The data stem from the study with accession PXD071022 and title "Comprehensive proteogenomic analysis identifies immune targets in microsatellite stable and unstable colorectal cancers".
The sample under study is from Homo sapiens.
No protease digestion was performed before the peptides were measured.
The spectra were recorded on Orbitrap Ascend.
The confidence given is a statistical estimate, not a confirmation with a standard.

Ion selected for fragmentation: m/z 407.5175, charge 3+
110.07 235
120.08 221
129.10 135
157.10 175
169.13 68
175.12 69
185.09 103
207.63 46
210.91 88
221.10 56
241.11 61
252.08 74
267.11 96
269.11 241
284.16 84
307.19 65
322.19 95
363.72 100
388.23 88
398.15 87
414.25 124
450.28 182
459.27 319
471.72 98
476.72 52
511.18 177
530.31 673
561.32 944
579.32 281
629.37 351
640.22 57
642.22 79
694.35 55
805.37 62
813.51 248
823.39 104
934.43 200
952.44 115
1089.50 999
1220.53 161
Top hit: MHEEDEKRF (confidence 0.99)
Mods: none
Chemical formula: C51H77N15O18S
Monoisotopic mass: 1219.5292 Da
Precursor error: +1.2 ppm
Share of listed intensity explained: 60%
Cleavages seen: 7 of 8
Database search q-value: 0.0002
Protein match: Exportin-1 (XPO1, O14980)
Residues: 508-516
Taxon: Homo sapiens
Precursor neutral mass: 1219.531 Da
Order not fixed by the main ion series: R8-F9
Assignments:
ion	m/z
H immonium	110.07
F immonium	120.08
a2	241.11
int(HE)	267.11
b2	269.11
y2	322.19
b3	398.15
int(EKR)	414.25
y3	450.28
y7^2	476.72
int(HEED)	511.18
y4-18	561.32
y4	579.32
b5	642.22
y5	694.35
y6	823.39
y7-18	934.43
y7	952.44
y8	1089.50
p	1220.53